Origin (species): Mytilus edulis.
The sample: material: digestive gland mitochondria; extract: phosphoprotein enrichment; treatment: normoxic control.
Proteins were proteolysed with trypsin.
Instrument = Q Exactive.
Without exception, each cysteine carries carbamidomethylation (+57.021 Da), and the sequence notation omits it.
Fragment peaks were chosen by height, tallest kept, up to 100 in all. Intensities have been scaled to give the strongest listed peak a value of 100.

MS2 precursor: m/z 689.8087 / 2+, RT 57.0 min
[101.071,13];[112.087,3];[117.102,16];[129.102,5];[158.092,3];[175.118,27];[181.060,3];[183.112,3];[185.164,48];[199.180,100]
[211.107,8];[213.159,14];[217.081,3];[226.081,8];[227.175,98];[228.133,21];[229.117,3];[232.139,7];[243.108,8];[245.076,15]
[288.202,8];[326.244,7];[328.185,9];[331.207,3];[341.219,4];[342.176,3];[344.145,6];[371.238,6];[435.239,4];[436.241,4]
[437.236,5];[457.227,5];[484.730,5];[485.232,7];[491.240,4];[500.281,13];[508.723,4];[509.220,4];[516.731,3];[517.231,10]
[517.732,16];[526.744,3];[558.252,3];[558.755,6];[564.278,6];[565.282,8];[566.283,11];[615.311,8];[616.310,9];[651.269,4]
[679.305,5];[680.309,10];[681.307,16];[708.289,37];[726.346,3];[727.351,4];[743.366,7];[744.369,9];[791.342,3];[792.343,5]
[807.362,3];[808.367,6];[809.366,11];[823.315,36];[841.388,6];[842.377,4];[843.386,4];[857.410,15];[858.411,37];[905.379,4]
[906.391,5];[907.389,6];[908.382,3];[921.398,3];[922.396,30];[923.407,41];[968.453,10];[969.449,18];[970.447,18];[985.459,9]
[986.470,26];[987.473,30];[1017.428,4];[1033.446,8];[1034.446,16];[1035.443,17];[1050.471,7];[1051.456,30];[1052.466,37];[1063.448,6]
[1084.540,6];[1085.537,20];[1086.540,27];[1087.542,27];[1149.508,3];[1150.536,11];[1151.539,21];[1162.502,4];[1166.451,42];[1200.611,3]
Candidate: VIDEVDGCCVGR (confident, 99%)
Monoisotopic mass: 1377.6017 Da
Precursor error: +0.8 ppm
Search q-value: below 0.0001
Source protein: Protein 4.1 homolog,Cytoskeletal protein 4.1,Band 4.1-like protein 1,Band 4.1-like protein 2,Protein 4.1,Band 4.1-like protein 3 (MEDL_32026, A0A8S3SC82)
Location: 843-854
Organism: Mytilus edulis
Measured neutral mass: 1377.603 Da
Peak assignments: imm(R-NH3) = 112.087 | y1-NH3 = 158.092 | y1 = 175.118 | a2 = 185.164 | b2 = 213.159 | y2 = 232.139 | b3 = 328.185 | y3 = 331.207 | internal DEV = 344.145 | b4 = 457.227 | y4 = 491.240 | y5 = 651.269 | y6 = 708.289 | y7 = 823.315 | y10 = 1166.451